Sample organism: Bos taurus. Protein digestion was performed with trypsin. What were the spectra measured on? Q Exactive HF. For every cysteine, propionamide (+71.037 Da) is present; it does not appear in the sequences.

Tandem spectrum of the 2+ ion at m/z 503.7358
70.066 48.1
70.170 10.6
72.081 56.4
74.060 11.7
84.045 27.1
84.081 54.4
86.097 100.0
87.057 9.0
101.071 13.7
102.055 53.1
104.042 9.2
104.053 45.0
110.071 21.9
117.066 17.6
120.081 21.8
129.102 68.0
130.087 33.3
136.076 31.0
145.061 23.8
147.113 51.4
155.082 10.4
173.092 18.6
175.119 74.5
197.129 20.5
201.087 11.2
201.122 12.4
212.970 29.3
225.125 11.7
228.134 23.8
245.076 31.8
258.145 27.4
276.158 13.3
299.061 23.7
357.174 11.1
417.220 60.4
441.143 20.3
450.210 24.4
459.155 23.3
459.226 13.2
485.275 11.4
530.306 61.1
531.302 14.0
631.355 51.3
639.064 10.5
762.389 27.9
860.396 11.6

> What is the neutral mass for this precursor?
A neutral mass of 1005.457 Da follows from (m/z − 1.00728) × 2.

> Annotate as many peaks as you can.
74.060: imm(T); 84.045: imm(E-H2O); 86.097: imm(L/I); 87.057: imm(N); 101.071: imm(Q); 102.055: a1; 104.053: imm(M); 175.119: y1; 245.076: b2; 417.220: y3; 459.155: b4-H2O; 530.306: y4; 631.355: y5; 762.389: y6; 860.396: y7-NH3

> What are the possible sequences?
EDMTLNQR (prob. 99%)

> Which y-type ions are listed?
y1, y3, y4, y5 and y6.

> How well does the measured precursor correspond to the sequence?
We calculate m/z 503.7347, so the error is +2.1 ppm.